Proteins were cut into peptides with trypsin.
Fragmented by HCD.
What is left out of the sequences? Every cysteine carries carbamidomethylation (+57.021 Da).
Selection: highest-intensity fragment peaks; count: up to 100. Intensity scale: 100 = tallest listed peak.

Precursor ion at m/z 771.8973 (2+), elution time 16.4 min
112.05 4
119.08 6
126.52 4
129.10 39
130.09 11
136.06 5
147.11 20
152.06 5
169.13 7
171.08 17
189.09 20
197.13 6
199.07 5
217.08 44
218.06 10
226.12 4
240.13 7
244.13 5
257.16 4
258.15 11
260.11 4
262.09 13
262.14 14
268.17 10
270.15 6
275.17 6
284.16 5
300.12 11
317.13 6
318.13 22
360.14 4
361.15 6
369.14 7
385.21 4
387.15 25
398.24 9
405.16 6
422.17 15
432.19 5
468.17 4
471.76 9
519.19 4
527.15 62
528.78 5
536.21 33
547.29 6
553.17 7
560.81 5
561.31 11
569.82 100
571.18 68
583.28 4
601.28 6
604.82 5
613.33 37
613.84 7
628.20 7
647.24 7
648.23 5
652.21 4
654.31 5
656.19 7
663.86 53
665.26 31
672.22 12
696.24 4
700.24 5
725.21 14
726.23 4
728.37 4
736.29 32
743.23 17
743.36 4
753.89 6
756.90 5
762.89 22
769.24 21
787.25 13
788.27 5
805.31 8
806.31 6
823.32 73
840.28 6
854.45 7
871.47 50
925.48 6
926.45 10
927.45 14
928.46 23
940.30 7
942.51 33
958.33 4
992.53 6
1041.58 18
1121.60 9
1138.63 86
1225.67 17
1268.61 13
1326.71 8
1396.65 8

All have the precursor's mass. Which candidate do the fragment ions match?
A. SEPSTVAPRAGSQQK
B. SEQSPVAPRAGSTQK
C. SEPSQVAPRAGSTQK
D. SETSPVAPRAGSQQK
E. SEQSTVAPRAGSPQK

Answer: D, SETSPVAPRAGSQQK.

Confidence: 99%
Peak identities: y1-H2O 129.10 | y1-NH3 130.09 | y1 147.11 | PV-CO internal 169.13 | a2 189.09 | PV internal 197.13 | b2-H2O 199.07 | b2 217.08 | y2-H2O 257.16 | y2-NH3 258.15 | PVA internal 268.17 | y2 275.17 | SPV internal 284.16 | b3-H2O 300.12 | b3 318.13 | b4-H2O 387.15 | b4 405.16 | y9^2 471.76 | y5 547.29 | y11-H2O^2 560.81 | y11-NH3^2 561.31 | y11^2 569.82 | b6-H2O 583.28 | b6 601.28 | y12-NH3^2 604.82 | y12^2 613.33 | b7-H2O 654.31 | y13^2 663.86 | precursor-H2O^2 762.89 | y8-NH3 854.45 | y8 871.47 | y9 942.51 | y10 1041.58 | y11-NH3 1121.60 | y11 1138.63 | y12 1225.67 | b13 1268.61 | y13 1326.71